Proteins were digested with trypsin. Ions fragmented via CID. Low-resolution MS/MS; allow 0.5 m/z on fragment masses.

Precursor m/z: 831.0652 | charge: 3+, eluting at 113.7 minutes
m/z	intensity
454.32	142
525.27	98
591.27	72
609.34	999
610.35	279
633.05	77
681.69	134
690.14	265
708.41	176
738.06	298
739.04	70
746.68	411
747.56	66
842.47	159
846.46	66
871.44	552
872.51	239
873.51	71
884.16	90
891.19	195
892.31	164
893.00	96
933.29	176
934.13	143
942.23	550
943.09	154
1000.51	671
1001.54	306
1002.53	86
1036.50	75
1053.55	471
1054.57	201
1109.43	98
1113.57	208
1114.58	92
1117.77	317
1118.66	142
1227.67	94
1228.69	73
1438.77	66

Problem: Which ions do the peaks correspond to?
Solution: 609.34 is y5+, 708.41 is y6+ +V, 871.44 is y7+ +Y, 1000.51 is y8+ +E, 1113.57 is y9+ +L, 1227.67 is y10+ +N, 1438.77 is y12+ +PN, 891.19 is y15++ +MPN, 1117.77 is y20++, 525.27 is b5+, 842.47 is b8+ +ADM, 1053.55 is b10+ +PN, 633.05 is b12++ +PN, 690.14 is b13++ +N, 746.68 is b14++ +L, 942.23 is b17++ +EYV, 591.27 is y5-H2O+, 1036.50 is b10-NH3+, 610.35 is y5+ iso1, 872.51 is y7+ iso1, 1001.54 is y8+ iso1, 1054.57 is b10+ iso1, 1114.58 is y9+ iso1, 1228.69 is y10+ iso1

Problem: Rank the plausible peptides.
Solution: KEPGLADMPNPNNLEYVPSYDK - 99%